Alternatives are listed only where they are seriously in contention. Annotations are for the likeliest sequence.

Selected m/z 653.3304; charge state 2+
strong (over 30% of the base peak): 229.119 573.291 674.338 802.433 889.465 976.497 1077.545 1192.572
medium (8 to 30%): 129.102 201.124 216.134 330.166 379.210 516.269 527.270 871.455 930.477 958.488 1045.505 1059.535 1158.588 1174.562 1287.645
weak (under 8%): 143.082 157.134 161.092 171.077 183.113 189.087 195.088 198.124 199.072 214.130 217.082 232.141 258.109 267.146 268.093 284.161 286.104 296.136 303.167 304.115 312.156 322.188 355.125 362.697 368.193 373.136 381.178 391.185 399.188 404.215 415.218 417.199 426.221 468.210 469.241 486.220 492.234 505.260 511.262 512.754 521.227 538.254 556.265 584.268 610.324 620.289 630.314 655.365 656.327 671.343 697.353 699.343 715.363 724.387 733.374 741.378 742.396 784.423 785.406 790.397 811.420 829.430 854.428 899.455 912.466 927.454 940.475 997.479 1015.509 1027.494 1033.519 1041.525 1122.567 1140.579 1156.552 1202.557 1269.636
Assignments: [(322.188, "y2 +RF"), (379.210, "y3 +G"), (516.269, "y4 +H"), (573.291, "y5 +G"), (674.338, "y6 +T"), (802.433, "y7 +K"), (889.465, "y8 +S"), (976.497, "y9 +S"), (1077.545, "y10 +T"), (1192.572, "y11 +D"), (229.119, "b2 +ID"), (330.166, "b3 +T"), (417.199, "b4 +S"), (733.374, "b7 +SKT"), (790.397, "b8 +G"), (927.454, "b9 +H"), (1140.579, "b11 +GR"), (556.265, "y5-NH3"), (656.327, "y6-H2O"), (784.423, "y7-H2O"), (785.406, "y7-NH3"), (871.455, "y8-H2O"), (958.488, "y9-H2O"), (1059.535, "y10-H2O"), (1174.562, "y11-H2O"), (312.156, "b3-H2O"), (399.188, "b4-H2O"), (486.220, "b5-H2O"), (715.363, "b7-H2O"), (1122.567, "b11-H2O"), (201.124, "a2"), (899.455, "a9"), (161.092, "internal TS-CO"), (171.077, "internal TS-H2O"), (189.087, "internal TS"), (195.088, "internal GH"), (198.124, "internal SK-H2O"), (199.072, "internal DT-H2O"), (214.130, "internal GR"), (216.134, "internal SK"), (217.082, "internal DT"), (286.104, "internal DTS-H2O"), (296.136, "internal TGH"), (303.167, "internal SSK"), (304.115, "internal DTS"), (404.215, "internal TSSK")]
Candidate sequences: {"IDTSSKTGHGRF": "99%"}
Modified residues: none; Formula: C55H88N18O19; Monoisotopic mass: 1304.6473 Da; Error: -0.8 ppm; Intensity explained: 76%; Cleavages seen: 11 of 11; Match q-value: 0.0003; Protein match: Large ribosomal subunit protein uL3 (rpl-3, P50880); Location: 365-376; Species: Caenorhabditis elegans; Stretches of unproven order: none

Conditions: Sample organism: Caenorhabditis elegans. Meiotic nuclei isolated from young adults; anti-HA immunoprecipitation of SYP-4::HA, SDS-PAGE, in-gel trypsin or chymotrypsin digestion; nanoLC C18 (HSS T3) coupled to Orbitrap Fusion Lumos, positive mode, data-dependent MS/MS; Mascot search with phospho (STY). Conditions of this sample: strain: syp-4::ha(ie29); gfp::cosa-1(meIs8); genotype: HA-tagged SYP-4, GFP-tagged COSA-1; material: meiotic nuclei from germline; time: young adult (48 hours after L1); medium: peptone-enriched nematode growth medium with E. coli OP50; treatment: bait: anti-HA antibody (SYP-4::HA); extract: anti-HA immunoprecipitation, in-gel digestion. Digestion enzyme: chymotrypsin.